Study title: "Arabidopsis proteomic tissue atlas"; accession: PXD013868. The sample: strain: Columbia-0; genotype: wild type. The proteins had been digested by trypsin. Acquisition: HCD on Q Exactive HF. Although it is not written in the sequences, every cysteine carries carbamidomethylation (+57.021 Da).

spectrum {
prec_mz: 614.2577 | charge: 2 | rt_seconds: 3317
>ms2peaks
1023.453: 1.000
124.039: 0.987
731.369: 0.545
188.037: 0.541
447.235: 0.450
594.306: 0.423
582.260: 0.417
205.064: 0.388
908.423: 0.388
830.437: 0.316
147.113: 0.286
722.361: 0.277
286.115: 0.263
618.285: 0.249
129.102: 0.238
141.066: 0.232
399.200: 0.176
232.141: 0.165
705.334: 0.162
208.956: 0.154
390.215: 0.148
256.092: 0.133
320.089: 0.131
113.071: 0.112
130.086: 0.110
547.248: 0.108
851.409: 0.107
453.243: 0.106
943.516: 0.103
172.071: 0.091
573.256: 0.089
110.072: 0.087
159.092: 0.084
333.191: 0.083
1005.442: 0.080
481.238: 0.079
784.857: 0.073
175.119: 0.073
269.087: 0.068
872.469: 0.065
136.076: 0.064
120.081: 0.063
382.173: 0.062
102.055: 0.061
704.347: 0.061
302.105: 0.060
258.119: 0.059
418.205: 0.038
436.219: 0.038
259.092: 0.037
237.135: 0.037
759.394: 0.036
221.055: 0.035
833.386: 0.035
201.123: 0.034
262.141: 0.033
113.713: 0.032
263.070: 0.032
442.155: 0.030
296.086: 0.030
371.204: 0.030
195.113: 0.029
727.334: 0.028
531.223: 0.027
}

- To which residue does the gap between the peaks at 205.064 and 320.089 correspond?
  That is a gap of 115.025, so it matches aspartate (D) (residue mass 115.027).

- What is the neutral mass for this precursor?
  (m/z − 1.00728) × 2 = 1226.501 Da.

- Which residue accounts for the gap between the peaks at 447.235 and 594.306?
  The separation is 147.071, consistent with phenylalanine (F) at residue mass 147.068.

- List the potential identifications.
  GM[Oxidation]DGEQFGGWK
Chance of being right: 0.99

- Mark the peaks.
  102.055: immonium E
120.081: immonium F
129.102: y1-H2O
130.086: y1-NH3
141.066: b2-CH4SO
147.113: y1
159.092: immonium W
205.064: b2
256.092: b3-CH4SO
320.089: b3
333.191: y2
390.215: y3
442.155: b5-CH4SO
447.235: y4
582.260: precursor-CH4SO(2+)
594.306: y5
705.334: y6-NH3
722.361: y6
833.386: y7-H2O
851.409: y7
908.423: y8
1005.442: y9-H2O
1023.453: y9

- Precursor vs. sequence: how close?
  The mass error is -1.4 ppm, as the calculated m/z is 614.2586.

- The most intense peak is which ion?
  mz=1023.453; ion=y9; description=the last 9 residues (DGEQFGGWK), charge 1+

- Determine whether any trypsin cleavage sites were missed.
  None were missed.

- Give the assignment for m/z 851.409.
  The ion observed at m/z 851.409 is y7. It represents the last 7 residues (EQFGGWK), charge 1+.